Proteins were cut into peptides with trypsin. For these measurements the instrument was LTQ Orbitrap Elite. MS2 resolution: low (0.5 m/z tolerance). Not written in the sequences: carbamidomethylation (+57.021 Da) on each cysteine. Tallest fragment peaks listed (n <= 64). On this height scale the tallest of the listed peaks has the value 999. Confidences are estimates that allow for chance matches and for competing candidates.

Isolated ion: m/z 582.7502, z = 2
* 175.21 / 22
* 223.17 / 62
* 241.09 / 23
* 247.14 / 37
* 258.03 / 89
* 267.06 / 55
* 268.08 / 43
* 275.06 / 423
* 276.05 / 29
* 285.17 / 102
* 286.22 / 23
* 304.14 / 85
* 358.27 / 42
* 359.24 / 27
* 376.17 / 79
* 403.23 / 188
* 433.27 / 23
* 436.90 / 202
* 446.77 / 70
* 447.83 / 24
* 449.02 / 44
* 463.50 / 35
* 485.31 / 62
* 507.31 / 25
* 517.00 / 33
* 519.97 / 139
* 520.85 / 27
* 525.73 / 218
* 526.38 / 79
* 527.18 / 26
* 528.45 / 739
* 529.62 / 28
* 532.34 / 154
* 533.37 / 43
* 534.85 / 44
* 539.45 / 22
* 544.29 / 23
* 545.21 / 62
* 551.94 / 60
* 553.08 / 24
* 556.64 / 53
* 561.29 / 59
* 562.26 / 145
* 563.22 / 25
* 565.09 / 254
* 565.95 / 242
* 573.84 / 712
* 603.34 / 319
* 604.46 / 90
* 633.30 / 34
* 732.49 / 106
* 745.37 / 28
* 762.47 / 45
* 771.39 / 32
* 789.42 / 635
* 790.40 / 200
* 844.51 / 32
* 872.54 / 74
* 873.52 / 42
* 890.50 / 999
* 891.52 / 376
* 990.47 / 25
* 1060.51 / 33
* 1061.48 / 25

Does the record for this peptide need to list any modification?
Nope.

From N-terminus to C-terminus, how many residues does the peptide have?
The peptide is 10 residues long.

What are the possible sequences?
#1 NCTGEAEVER	secure, 99%

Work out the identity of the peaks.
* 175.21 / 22 y1
* 223.17 / 62 none
* 241.09 / 23 none
* 247.14 / 37 a2
* 258.03 / 89 b2-NH3
* 267.06 / 55 none
* 268.08 / 43 none
* 275.06 / 423 b2
* 276.05 / 29 none
* 285.17 / 102 none
* 286.22 / 23 none
* 304.14 / 85 y2
* 358.27 / 42 none
* 359.24 / 27 none
* 376.17 / 79 b3
* 403.23 / 188 y3
* 433.27 / 23 b4
* 436.90 / 202 y8-H2O++
* 446.77 / 70 none
* 447.83 / 24 none
* 449.02 / 44 none
* 463.50 / 35 none
* 485.31 / 62 none
* 507.31 / 25 none
* 517.00 / 33 none
* 519.97 / 139 none
* 520.85 / 27 none
* 525.73 / 218 y9++
* 526.38 / 79 none
* 527.18 / 26 none
* 528.45 / 739 none
* 529.62 / 28 none
* 532.34 / 154 y4
* 533.37 / 43 y4 isotope
* 534.85 / 44 none
* 539.45 / 22 none
* 544.29 / 23 b5-H2O
* 545.21 / 62 b5-NH3
* 551.94 / 60 none
* 553.08 / 24 none
* 556.64 / 53 none
* 561.29 / 59 none
* 562.26 / 145 b5
* 563.22 / 25 b5 isotope
* 565.09 / 254 none
* 565.95 / 242 none
* 573.84 / 712 parent-H2O++
* 603.34 / 319 y5
* 604.46 / 90 y5 isotope
* 633.30 / 34 b6
* 732.49 / 106 y6
* 745.37 / 28 b7-NH3
* 762.47 / 45 none
* 771.39 / 32 y7-H2O
* 789.42 / 635 y7
* 790.40 / 200 y7 isotope
* 844.51 / 32 none
* 872.54 / 74 y8-H2O
* 873.52 / 42 none
* 890.50 / 999 y8
* 891.52 / 376 y8 isotope
* 990.47 / 25 b9
* 1060.51 / 33 none
* 1061.48 / 25 none

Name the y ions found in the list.
y1, y2, y3, y4, y5, y6, y7, y8 and y9.

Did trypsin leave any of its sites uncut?
The peptide contains none.

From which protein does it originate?
Uncharacterized protein (Tb04.2L9.800, Q581S8), residues 493 to 502.

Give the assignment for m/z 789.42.
That's y7 at m/z 789.42, in other words the last 7 residues (GEAEVER), charge 1+.